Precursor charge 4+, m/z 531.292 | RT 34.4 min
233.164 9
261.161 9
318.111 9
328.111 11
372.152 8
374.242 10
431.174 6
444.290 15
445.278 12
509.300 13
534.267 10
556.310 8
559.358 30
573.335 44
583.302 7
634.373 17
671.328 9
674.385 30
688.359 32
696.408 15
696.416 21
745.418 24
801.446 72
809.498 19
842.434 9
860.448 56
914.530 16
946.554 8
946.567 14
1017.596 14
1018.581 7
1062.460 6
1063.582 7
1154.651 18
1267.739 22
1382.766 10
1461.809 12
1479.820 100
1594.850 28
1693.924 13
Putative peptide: IVSEVDPDLHAHLHGLITR
P(correct): 0.99
Could also be: none
PTMs: none; Theoretical neutral mass: 2121.1331 Da; Intensity explained: 45%; Bonds covered: 11 of 18; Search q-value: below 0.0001; Protein: Carboxypeptidase G2 (CCNA_01677, A0A0H3C8N3); Location: 294-312; Taxon: Caulobacter vibrioides; Neutral mass: 2121.139 Da
Annotated peaks:
m/z 431.174: internal-SEVD
m/z 509.300: y9^2
m/z 534.267: internal-PDLHA
m/z 559.358: y5
m/z 634.373: y11^2
m/z 671.328: internal-PDLHAH
m/z 696.416: y6
m/z 809.498: y7
m/z 946.554: y8
m/z 1017.596: y9
m/z 1154.651: y10
m/z 1267.739: y11
m/z 1382.766: y12
m/z 1461.809: y13-18
m/z 1479.820: y13
m/z 1594.850: y14
m/z 1693.924: y15
Apparently also in the isolation window: FLLDQAGVAK (2+), giving b2 261.161, b3 374.242, y5 445.278, y6 573.335, y7 688.359, y8 801.446, y9 914.530

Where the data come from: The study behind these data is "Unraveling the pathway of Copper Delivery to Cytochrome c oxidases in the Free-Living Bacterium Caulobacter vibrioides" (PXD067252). Sample origin: Caulobacter vibrioides NA1000. Digestion enzyme: trypsin. Acquisition instrument: timsTOF Pro.